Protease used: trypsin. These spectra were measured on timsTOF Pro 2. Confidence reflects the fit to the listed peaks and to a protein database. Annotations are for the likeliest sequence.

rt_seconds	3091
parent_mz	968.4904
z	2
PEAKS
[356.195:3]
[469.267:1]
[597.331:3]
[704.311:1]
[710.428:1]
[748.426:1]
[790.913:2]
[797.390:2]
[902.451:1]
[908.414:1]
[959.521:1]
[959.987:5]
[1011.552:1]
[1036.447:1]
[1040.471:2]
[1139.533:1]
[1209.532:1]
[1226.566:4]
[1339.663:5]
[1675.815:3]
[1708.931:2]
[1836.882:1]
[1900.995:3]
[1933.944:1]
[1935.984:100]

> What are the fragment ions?
356.195 (b3) | 597.331 (b5) | 710.428 (b6) | 790.913 (y14++) | 797.390 (y7) | 908.414 (y8-NH3) | 959.987 (prec-NH3++) | 1011.552 (b9) | 1040.471 (y9) | 1139.533 (y10) | 1209.532 (y11-NH3) | 1226.566 (y11) | 1339.663 (y12) | 1675.815 (b15) | 1935.984 (prec)

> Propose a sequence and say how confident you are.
{"VQQLQISVDQHGDNLKN": 0.99}

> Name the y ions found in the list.
y7, y9, y10, y11, y12 and y14.

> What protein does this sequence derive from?
Keratin, type II cytoskeletal 4 (KRT4, P19013), residues 334 to 350.

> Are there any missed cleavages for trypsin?
n = 1; after K16.